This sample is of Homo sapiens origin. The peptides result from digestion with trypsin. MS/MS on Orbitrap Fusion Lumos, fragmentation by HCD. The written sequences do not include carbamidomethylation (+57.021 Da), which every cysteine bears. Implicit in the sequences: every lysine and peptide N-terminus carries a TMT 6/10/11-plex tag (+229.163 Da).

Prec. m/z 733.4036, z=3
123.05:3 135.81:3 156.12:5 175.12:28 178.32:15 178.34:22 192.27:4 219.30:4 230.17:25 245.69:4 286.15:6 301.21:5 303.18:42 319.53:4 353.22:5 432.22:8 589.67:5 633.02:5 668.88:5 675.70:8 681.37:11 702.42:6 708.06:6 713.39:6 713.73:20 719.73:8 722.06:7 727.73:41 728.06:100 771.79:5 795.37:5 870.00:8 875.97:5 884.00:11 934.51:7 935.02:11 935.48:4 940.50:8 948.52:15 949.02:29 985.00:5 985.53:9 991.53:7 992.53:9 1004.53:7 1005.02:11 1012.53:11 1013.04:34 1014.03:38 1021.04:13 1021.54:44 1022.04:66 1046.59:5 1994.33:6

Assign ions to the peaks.
y1 +R (175.12), y2 +Q (303.18), y3 +E (432.22), y6 +FSE (795.37), y9²⁺ +AIK (668.88), y12²⁺ +REE (875.97), b1 +A (301.21), b7 (1046.59), b8²⁺ +K (702.42), b11²⁺ +FSE (884.00), b12²⁺ +E (948.52), y2-NH3 (286.15), y13-H2O²⁺ (940.50), precursor-NH3³⁺ (727.73), whole tag (230.17), precursor-NH3³⁺ M+1 (728.06), b12²⁺ M+1 (949.02)

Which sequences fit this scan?
AFREEAIKFSEEQR
Posterior probability: 0.99

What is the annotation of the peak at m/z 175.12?
m/z 175.12 is labelled y1, which refers to the last residue (R), charge 1+.